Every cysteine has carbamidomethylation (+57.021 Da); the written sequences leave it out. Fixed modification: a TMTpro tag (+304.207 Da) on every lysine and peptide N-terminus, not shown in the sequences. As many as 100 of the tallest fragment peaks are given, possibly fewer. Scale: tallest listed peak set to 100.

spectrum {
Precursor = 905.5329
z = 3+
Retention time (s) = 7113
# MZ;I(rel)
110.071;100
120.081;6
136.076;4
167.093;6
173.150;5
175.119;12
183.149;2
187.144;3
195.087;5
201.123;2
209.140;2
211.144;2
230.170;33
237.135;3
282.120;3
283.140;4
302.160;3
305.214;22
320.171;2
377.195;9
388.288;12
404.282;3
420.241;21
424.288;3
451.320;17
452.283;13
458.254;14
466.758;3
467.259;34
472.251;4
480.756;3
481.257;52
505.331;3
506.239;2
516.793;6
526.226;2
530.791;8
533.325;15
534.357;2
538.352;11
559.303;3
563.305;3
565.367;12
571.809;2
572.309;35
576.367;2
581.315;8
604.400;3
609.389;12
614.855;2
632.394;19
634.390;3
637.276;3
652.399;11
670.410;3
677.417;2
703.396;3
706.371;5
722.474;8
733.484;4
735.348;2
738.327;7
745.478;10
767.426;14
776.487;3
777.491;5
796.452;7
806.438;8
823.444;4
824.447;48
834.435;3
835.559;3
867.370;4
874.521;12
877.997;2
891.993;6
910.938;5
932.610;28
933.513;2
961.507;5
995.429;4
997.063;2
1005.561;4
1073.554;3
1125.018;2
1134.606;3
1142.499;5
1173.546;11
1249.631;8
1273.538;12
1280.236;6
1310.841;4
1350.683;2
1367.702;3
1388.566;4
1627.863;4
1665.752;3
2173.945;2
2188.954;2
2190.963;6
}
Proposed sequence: DIVIEMEDTKPLLASK - 99%
PTMs: only the fixed ones
Theoretical neutral mass: 2713.5757 Da
Share of listed intensity explained: 24%
Bonds covered: 15 of 15
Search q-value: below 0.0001
Protein match: Myoferlin (MYOF, Q9NZM1)
Species: Homo sapiens
Observed mass: 2713.577 Da
Order taken from the database: none
What each peak is: 451.32 y1, 538.35 y2, 609.39 y3, 722.47 y4, 835.56 y5, 932.61 y6, 733.48 y8++, 420.24 b1, 533.33 b2, 632.39 b3, 745.48 b4, 874.52 b5, 1005.56 b6, 1134.61 b7, 1249.63 b8, 1350.68 b9, 891.99 b10++, 997.06 b12++, 505.33 a2, 604.40 a3, 305.21 intact tag

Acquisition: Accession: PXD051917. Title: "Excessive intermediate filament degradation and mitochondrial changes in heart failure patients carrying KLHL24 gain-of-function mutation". The sample was taken from Homo sapiens. Peptides were produced with trypsin as the protease. The instrument in this experiment was Orbitrap Exploris 480; ions were fragmented by HCD.